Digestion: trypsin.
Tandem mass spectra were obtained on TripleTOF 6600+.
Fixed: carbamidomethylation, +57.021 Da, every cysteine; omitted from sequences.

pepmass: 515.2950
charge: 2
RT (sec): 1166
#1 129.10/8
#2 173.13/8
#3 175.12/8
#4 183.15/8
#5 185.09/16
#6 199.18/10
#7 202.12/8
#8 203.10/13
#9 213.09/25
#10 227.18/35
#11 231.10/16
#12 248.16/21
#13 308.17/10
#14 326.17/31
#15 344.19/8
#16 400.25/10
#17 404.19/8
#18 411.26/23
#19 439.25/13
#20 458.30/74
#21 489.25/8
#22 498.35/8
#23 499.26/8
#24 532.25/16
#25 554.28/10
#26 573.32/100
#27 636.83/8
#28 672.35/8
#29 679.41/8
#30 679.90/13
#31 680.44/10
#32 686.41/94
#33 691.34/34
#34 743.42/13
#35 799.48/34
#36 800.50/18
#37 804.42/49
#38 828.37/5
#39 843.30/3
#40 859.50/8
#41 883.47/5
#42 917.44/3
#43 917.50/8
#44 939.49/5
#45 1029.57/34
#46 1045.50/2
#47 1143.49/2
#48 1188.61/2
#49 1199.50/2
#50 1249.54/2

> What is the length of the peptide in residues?
Number of residues: 9.

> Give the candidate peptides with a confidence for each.
ETILDPITK (firm)

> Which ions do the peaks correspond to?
{"573.32": "y5+", "686.41": "y6+", "458.30": "y4+", "227.18": "int IL", "799.48": "y7+", "326.17": "b3-H2O+", "213.09": "b2-H2O+", "248.16": "y2+", "231.10": "b2+", "203.10": "a2+", "439.25": "b4-H2O+", "400.25": "y7++", "554.28": "b5-H2O+", "129.10": "y1-H2O+", "883.47": "b8+"}

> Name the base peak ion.
The identity of the m/z 573.32 peak is y5+: the last 5 residues (DPITK), charge 1+.